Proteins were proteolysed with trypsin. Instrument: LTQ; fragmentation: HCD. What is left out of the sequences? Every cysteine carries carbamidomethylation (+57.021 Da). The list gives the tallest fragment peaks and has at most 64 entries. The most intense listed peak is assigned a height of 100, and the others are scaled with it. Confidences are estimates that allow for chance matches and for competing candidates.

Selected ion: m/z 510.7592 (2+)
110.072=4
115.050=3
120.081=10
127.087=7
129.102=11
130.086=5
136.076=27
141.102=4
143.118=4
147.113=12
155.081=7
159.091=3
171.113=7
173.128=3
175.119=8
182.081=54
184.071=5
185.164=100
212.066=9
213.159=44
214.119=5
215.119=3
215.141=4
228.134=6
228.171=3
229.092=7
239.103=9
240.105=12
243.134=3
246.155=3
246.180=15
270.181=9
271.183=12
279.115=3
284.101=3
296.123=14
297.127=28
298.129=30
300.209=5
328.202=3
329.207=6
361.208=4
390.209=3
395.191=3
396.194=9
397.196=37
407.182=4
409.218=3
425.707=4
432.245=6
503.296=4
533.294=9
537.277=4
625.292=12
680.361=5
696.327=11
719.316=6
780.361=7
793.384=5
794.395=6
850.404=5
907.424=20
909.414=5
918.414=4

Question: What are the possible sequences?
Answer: LGGPADTYAR - 0.99

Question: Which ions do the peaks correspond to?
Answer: y(1) 175.119 | y(2) 246.155 | y(3) 409.218 | y(5) 625.292 | y(6) 696.327 | y(7) 793.384 | y(7) 2+ 397.196 | y(8) 850.404 | y(8) 2+ 425.707 | y(9) 907.424 | b(2) 171.113 | b(3) 228.134 | a(2) 143.118 | Y immonium 136.076

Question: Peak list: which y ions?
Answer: y1, y2, y3, y5, y6, y7, y8 and y9.

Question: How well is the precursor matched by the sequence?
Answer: Theoretical m/z 510.7591; mass error +0.2 ppm.